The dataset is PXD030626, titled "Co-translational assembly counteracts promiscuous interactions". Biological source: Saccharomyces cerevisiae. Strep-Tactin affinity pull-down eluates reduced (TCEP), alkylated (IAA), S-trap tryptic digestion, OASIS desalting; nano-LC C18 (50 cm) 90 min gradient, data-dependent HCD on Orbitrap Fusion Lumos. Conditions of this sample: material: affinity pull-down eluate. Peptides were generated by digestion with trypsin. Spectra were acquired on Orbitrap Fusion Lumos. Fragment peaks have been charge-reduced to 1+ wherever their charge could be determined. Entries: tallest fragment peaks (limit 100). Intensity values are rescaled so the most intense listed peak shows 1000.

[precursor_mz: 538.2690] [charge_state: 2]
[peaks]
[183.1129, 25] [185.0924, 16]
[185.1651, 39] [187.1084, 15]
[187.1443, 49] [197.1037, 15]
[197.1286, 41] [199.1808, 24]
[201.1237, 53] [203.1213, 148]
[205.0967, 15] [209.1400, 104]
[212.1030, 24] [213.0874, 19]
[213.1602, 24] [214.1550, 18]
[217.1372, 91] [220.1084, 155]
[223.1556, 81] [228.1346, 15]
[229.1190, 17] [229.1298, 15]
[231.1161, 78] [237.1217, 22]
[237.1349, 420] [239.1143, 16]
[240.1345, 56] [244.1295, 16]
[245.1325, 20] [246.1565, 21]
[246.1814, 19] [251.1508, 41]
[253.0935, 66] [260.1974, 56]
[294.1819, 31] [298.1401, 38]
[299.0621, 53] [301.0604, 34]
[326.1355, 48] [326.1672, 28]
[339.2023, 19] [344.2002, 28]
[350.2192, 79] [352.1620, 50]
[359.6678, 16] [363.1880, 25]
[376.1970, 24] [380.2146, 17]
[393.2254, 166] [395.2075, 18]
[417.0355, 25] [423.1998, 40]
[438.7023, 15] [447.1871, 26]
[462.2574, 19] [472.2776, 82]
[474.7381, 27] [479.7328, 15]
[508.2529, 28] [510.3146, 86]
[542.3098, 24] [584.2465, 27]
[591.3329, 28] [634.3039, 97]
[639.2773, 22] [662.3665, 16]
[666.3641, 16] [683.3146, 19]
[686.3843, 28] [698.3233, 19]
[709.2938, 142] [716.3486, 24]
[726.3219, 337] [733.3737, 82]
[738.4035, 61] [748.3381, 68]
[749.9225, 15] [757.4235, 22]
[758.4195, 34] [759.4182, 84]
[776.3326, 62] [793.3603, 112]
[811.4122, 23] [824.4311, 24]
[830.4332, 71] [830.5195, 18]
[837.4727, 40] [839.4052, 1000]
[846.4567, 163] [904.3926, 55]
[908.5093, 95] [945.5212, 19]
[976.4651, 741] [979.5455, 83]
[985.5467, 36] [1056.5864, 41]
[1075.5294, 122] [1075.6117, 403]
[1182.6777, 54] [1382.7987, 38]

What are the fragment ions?
209.1400 = a2; 223.1556 = int(HI-28); 229.1298 = y2-17; 237.1349 = b2; 246.1565 = y2; 251.1508 = int(HI); 350.2192 = b3; 376.1970 = y3-17; 393.2254 = y3; 447.1871 = int(IW[Dioxidation]D); 479.7328 = y7-18(2+); 508.2529 = y4; 584.2465 = int(HIW[Dioxidation]D); 683.3146 = b5; 709.2938 = y5-17; 726.3219 = y5; 839.4052 = y6; 976.4651 = y7; 1075.5294 = parent

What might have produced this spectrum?
1. VHIW[Dioxidation]DFAR (90%)

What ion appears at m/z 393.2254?
That's y3 at m/z 393.2254, in other words the last 3 residues (FAR), charge 1+.

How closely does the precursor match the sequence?
Expected m/z 538.2696; deviation -1.1 ppm.

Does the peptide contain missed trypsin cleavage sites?
None.

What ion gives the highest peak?
That's y6 at m/z 839.4052, in other words the last 6 residues (IWDFAR), charge 1+.